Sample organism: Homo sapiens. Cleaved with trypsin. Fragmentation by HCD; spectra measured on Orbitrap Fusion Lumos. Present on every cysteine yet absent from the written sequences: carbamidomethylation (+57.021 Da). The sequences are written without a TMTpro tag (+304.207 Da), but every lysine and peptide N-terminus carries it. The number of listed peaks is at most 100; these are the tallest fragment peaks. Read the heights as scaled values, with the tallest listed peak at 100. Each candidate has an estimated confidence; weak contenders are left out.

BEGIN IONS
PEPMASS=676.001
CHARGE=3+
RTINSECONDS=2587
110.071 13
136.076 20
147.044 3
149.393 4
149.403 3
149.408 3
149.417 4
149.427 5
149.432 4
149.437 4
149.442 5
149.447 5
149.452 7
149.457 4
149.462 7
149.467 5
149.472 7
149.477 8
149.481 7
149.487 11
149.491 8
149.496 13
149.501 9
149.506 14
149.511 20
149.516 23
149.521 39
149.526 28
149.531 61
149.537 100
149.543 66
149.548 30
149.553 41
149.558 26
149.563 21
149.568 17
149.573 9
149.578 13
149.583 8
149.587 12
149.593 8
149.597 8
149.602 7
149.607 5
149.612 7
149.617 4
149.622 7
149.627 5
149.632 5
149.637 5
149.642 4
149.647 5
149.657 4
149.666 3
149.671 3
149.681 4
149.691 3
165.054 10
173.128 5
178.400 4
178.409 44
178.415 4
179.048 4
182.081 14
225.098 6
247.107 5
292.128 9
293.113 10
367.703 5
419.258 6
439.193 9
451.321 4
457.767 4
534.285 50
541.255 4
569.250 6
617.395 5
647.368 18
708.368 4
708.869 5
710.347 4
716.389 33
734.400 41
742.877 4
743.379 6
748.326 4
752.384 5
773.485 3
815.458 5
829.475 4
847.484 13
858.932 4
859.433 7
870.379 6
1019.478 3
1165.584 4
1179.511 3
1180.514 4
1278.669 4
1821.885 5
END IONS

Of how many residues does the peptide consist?
Length: 15 residues.

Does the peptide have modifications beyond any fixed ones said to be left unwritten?
No modification to report.

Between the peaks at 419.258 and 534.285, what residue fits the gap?
Difference 115.027, in line with aspartate (D) (residue mass 115.027).

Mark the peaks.
y1 +Y = 182.08; y6 = 748.33; y9 +GTL = 1019.48; y10 +C = 1179.51; b1 +N = 419.26; b2 +D = 534.29; b3 +L = 647.37; b4 +S = 734.40; b5 +I = 847.48; b8 +CGT = 1165.58; b9 +L = 1278.67; b10²⁺ +H = 708.37; b13²⁺ +SVD = 858.93; y2-H2O = 292.13; y2-NH3 = 293.11; b4-H2O = 716.39; b5-H2O = 829.48; b11-H2O²⁺ = 742.88; int(HSVD) = 439.19; imm H = 110.07; imm Y = 136.08; b10²⁺ isotope = 708.87; b11-H2O²⁺ isotope = 743.38; b13²⁺ isotope = 859.43; y10 isotope = 1180.51

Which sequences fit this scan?
NDLSICGTLHSVDQY, 0.99